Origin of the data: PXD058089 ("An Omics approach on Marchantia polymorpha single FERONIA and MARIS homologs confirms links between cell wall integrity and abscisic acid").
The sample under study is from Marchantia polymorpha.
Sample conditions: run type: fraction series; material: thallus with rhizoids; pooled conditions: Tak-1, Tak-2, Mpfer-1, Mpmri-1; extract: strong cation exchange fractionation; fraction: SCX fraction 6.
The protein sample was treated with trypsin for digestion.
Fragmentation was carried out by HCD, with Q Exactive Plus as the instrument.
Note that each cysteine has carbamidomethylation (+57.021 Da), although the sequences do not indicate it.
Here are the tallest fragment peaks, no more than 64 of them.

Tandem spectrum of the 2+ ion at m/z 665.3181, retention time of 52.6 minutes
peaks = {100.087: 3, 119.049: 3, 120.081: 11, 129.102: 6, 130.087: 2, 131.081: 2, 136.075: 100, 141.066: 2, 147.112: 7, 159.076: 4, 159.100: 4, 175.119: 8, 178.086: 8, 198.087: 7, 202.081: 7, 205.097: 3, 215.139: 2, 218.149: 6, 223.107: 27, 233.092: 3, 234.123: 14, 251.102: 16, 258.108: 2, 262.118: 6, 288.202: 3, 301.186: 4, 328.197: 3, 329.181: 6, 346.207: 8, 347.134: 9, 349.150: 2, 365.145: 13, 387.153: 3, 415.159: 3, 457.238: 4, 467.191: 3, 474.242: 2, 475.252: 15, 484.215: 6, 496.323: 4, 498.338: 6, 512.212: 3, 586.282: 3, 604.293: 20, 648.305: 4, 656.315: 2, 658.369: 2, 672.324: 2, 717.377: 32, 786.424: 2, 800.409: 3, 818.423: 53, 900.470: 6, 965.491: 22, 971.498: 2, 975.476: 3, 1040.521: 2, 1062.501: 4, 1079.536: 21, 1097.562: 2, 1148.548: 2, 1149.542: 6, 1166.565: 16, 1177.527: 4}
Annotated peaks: {"147.11": "y1", "218.15": "y2", "346.21": "y3", "475.25": "y4", "604.29": "y5", "717.38": "y6", "818.42": "y7", "965.49": "y8", "1079.54": "y9", "1166.57": "y10", "251.10": "b2", "365.15": "b3", "512.21": "b4", "129.10": "y1-H2O", "130.09": "y1-NH3", "328.20": "y3-H2O", "329.18": "y3-NH3", "457.24": "y4-H2O", "586.28": "y5-H2O", "800.41": "y7-H2O", "474.24": "y8-H2O 2+", "1062.50": "y9-NH3", "1148.55": "y10-H2O", "1149.54": "y10-NH3", "233.09": "b2-H2O", "347.13": "b3-H2O", "223.11": "a2", "484.22": "a4", "656.32": "p-H2O 2+", "202.08": "internal-SN", "215.14": "internal-TL", "234.12": "internal-NF-CO", "258.11": "internal-EQ", "262.12": "internal-NF", "349.15": "internal-SNF", "387.15": "internal-EEQ", "120.08": "imm F", "136.08": "imm Y"}
Top candidate: YSNFTLEEQAK
Assignment confidence: very strong
Molecular formula: C59H88N14O21 | Monoisotopic mass: 1328.6248 Da | Matched intensity: 83% | Backbone bonds with an ion: 10 of 10 | Organism: Marchantia polymorpha | Precursor neutral mass: 1328.622 Da | Order not shown by the fragments: none